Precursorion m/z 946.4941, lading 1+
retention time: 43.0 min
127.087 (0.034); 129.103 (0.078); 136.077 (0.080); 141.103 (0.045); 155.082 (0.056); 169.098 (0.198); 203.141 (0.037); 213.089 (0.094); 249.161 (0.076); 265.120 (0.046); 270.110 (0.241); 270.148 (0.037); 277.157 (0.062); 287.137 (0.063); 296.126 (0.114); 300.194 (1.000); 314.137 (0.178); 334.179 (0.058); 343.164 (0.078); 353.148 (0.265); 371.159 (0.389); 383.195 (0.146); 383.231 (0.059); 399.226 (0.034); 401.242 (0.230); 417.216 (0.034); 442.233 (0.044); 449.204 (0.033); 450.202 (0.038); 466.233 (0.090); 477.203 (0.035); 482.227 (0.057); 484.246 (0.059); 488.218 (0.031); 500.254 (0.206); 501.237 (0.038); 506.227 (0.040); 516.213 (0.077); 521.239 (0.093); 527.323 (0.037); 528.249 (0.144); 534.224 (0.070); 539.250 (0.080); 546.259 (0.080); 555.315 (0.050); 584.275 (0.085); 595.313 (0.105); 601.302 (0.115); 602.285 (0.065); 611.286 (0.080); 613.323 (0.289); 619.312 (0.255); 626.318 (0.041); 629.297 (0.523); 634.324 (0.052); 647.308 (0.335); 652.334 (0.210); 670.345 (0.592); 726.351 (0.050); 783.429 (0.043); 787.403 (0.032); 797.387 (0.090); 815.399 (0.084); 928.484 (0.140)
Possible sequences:
1. YLGPDTPAL [weak, 50%]
2. YIGPDTPAL [weak, 50%]
These differ only by I and L, which have the same mass.
Observed mass: 945.487 Da
Marked peaks, assuming the first:
y3	300.194
y7	670.345
b6-H2O	629.297
GPDT internal	371.159
b6	647.308
y6	613.323
a6	619.312
GPD internal	270.110
y4	401.242
y7-H2O	652.334
PA internal	169.098
PDT internal	314.137
LGPD internal	383.195
b5-H2O	528.249
precursor-H2O	928.484
PDT-H2O internal	296.126
y6-H2O	595.313
PD internal	213.089
b8-H2O	797.387
b8	815.399
imm Y	136.077
b5	546.259
a2	249.161
b2	277.157
y4-H2O	383.231
b3	334.179
PDTPA internal	482.227
GP internal	155.082
b7-H2O	726.351
PA-CO internal	141.103
y8	783.429
y2	203.141
TPA internal	270.148
GP-CO internal	127.087
a8	787.403

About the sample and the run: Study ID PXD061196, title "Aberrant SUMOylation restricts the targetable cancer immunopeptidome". Sample from Homo sapiens. Experimental condition: strain: Karpas-1106P; material: cells (cell line); health: primary mediastinal large B-cell lymphoma; extract: HLA class-I bound peptides (W6/32 immunopurification). No protease was used to prepare these peptides. Precursors were fragmented using HCD; instrument: Q Exactive.